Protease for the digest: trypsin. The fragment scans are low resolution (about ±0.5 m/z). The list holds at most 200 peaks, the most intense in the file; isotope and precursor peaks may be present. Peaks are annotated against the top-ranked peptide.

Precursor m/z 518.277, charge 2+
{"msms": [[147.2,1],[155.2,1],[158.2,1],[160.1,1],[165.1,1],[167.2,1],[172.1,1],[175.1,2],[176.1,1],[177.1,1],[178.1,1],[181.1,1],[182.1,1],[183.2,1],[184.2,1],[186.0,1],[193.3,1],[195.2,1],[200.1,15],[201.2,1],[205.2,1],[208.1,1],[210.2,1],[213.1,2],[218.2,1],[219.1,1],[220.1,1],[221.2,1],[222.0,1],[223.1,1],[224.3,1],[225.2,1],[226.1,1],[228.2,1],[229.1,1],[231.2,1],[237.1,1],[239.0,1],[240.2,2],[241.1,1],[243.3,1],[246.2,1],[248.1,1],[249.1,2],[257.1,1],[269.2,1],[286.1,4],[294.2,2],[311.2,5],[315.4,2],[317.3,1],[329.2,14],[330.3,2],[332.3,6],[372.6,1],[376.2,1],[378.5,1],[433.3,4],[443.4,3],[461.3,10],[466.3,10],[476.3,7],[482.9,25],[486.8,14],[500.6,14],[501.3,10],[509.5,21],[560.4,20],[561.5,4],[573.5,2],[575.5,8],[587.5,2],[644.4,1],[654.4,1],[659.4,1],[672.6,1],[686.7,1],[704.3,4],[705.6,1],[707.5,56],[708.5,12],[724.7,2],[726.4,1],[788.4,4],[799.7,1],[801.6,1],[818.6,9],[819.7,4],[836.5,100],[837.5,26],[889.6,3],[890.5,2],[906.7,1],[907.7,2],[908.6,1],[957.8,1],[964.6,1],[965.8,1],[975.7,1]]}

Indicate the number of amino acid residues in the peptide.
9 residues.

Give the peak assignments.
332.3 y3 +NAK, 461.3 y4 +E, 560.4 y5 +V, 707.5 y6 +F, 836.5 y7 +E, 482.9 y8++ +K, 200.1 b2 +AK, 329.2 b3 +E, 476.3 b4 +F, 575.5 b5 +V, 704.3 b6 +E, 818.6 b7 +N, 889.6 b8 +A, 443.4 y4-H2O, 311.2 b3-H2O, 509.5 precursor-H2O++, 561.5 y5 13C, 708.5 y6 13C, 819.7 b7 13C, 837.5 y7 13C

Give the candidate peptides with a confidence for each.
AKEFVENAK
Confidence: 0.99
Other possibilities: none found

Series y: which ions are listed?
y3, y4, y5, y6, y7 and y8.

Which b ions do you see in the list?
b2, b3, b4, b5, b6, b7 and b8.

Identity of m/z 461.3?
m/z: 461.3 | Ion: y4 | Description: the last 4 residues (ENAK), charge 1+